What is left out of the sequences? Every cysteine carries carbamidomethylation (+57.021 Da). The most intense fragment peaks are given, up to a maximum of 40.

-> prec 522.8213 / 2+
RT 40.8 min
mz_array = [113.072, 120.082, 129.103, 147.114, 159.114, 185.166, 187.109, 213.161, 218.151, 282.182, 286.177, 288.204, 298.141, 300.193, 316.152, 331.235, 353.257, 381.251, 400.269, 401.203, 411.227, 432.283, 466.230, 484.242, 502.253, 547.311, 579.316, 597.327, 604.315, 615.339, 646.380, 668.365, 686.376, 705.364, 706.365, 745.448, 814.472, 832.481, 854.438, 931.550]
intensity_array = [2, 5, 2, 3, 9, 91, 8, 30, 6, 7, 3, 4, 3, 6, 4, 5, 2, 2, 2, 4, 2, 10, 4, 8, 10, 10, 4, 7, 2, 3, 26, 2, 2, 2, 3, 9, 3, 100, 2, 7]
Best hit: LVSVVDTIAK (99%)
Formula: C47H85N11O15 | Precursor mass error: +5.2 ppm | Bond coverage: 9 of 9 | Species: Homo sapiens | Order not fixed by the main ion series: none
Peak labels: y1-H2O at 129.103, y1 at 147.114, internal VS-CO at 159.114, a2 at 185.166, internal VS at 187.109, b2 at 213.161, y2 at 218.151, b3-H2O at 282.182, internal VSV at 286.177, internal VDT-H2O at 298.141, b3 at 300.193, internal VDT at 316.152, y3 at 331.235, b4-H2O at 381.251, internal SVVD at 401.203, y4 at 432.283, y5 at 547.311, y6 at 646.380, y7 at 745.448, y8-H2O at 814.472, y8 at 832.481, y9 at 931.550

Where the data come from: Taxon: Homo sapiens. For these spectra the fragmentation method was HCD.